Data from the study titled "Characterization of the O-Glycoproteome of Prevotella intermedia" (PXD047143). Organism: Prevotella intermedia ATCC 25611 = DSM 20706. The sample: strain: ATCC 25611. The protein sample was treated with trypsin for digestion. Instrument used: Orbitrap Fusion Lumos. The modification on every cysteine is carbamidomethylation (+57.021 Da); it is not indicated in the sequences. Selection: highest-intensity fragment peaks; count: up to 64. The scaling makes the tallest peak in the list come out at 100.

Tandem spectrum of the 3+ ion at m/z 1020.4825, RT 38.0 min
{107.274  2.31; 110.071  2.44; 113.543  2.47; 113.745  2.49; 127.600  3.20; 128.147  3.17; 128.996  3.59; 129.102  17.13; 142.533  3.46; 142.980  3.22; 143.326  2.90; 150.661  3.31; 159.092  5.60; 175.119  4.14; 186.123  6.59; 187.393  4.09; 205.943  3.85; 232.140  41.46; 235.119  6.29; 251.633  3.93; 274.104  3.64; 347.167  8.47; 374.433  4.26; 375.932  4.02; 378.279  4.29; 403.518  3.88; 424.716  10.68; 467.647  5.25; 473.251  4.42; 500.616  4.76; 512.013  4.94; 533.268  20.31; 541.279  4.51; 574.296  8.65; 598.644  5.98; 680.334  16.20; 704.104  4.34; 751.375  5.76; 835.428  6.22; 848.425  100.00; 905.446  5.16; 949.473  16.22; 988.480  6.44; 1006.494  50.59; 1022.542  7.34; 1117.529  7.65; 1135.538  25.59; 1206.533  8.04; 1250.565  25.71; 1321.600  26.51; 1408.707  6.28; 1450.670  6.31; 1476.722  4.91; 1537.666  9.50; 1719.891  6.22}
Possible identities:
1) GKWTTPHTIESGLNSEADEGTPAFSVDGR (confidence 0.98)
Chemical formula: C131H199N37O48
Backbone bonds with an ion: 17 of 28
Precursor neutral mass: 3058.426 Da
Residues whose order the peaks leave open: G1-K2, W3-T4, P6-I9, E10-N14, S15-E16, S25-V26
Identified fragments:
{107.274  2.31 <unassigned>; 110.071  2.44 <imm. H>; 113.543  2.47 <unassigned>; 113.745  2.49 <unassigned>; 127.600  3.20 <unassigned>; 128.147  3.17 <unassigned>; 128.996  3.59 <unassigned>; 129.102  17.13 <unassigned>; 142.533  3.46 <unassigned>; 142.980  3.22 <unassigned>; 143.326  2.90 <unassigned>; 150.661  3.31 <unassigned>; 159.092  5.60 <imm. W>; 175.119  4.14 <y1>; 186.123  6.59 <b2>; 187.393  4.09 <unassigned>; 205.943  3.85 <unassigned>; 232.140  41.46 <y2>; 235.119  6.29 <PH internal>; 251.633  3.93 <unassigned>; 274.104  3.64 <ESG internal>; 347.167  8.47 <y3>; 374.433  4.26 <unassigned>; 375.932  4.02 <unassigned>; 378.279  4.29 <unassigned>; 403.518  3.88 <unassigned>; 424.716  10.68 <y8++>; 467.647  5.25 <unassigned>; 473.251  4.42 <b4>; 500.616  4.76 <unassigned>; 512.013  4.94 <unassigned>; 533.268  20.31 <y5>; 541.279  4.51 <unassigned>; 574.296  8.65 <b5>; 598.644  5.98 <unassigned>; 680.334  16.20 <y6>; 704.104  4.34 <unassigned>; 751.375  5.76 <y7>; 835.428  6.22 <unassigned>; 848.425  100.00 <y8>; 905.446  5.16 <b17++>; 949.473  16.22 <y9>; 988.480  6.44 <y10-H2O>; 1006.494  50.59 <y10>; 1022.542  7.34 <b9>; 1117.529  7.65 <y11-H2O>; 1135.538  25.59 <y11>; 1206.533  8.04 <unassigned>; 1250.565  25.71 <y12>; 1321.600  26.51 <y13>; 1408.707  6.28 <unassigned>; 1450.670  6.31 <unassigned>; 1476.722  4.91 <unassigned>; 1537.666  9.50 <y15>; 1719.891  6.22 <unassigned>}